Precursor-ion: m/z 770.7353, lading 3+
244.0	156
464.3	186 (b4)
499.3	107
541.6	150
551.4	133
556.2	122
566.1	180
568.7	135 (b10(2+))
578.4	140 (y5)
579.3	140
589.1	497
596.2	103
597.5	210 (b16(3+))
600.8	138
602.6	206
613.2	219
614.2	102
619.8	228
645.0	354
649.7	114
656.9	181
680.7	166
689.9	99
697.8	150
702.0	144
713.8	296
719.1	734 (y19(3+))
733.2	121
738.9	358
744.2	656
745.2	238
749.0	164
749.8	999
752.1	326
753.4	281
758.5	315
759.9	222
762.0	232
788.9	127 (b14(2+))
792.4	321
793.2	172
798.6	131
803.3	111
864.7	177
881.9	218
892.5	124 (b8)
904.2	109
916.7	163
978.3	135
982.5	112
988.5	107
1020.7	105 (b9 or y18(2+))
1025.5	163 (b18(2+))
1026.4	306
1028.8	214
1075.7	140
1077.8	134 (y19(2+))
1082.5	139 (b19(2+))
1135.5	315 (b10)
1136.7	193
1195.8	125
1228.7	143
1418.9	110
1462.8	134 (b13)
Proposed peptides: {"RIGHTVEVQDTPENRGM(+15.99)INK": "90%"}
Modified residues: oxidation on M17 | Formula: C95H160N32O33S | Monoisotopic mass: 2309.1546 Da | Explained intensity: 20% | Bonds covered: 10 of 19 | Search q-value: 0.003 | Precursor neutral mass: 2309.184 Da

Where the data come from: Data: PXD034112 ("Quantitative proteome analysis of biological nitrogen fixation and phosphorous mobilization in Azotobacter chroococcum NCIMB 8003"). Experimental condition: organism: Azotobacter chroococcum; strain: NCIMB 8003; material: cells. Proteins were digested with trypsin. The mass spectrometer used was Orbitrap Fusion, with CID as the fragmentation method. Expect fragment mass errors of up to 0.5 m/z.